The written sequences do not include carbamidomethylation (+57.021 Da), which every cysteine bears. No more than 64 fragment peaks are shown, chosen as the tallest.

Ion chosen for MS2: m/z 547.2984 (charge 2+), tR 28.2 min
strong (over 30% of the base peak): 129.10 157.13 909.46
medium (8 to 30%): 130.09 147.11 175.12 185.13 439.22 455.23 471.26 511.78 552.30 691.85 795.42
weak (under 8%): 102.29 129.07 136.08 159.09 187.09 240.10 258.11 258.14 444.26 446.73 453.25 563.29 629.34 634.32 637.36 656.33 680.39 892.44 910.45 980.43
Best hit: ALNDKLYEK
Conf.: almost certain
PTMs: none
Calculated mass: 1092.5815 Da
Intensity explained: 74%
Protein: Protein VAC14 homolog (VAC14, Q08AM6)
Residues: 17-25
Explained peaks: y1 = 147.11; y3 = 439.22; y4 = 552.30; y5 = 680.39; y6 = 795.42; y7 = 909.46; y7^2 = 455.23; y8^2 = 511.78; b2 = 185.13; y1-18 = 129.10; y1-17 = 130.09; y2-18 = 258.14; y7-17 = 892.44; y7-17^2 = 446.73; b6-18 = 637.36; a2 = 157.13; immonium Y = 136.08

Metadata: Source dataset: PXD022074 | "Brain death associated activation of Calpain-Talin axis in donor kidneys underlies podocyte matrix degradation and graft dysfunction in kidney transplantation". The sample is from Homo sapiens. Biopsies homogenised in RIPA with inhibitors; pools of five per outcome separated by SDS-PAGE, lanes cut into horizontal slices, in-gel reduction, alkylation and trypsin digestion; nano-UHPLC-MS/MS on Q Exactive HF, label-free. Recorded for this sample: run type: fraction series; material: kidney cortex biopsy, pooled; fraction: gel slice 09. The protease used was trypsin. Recorded on Q Exactive HF.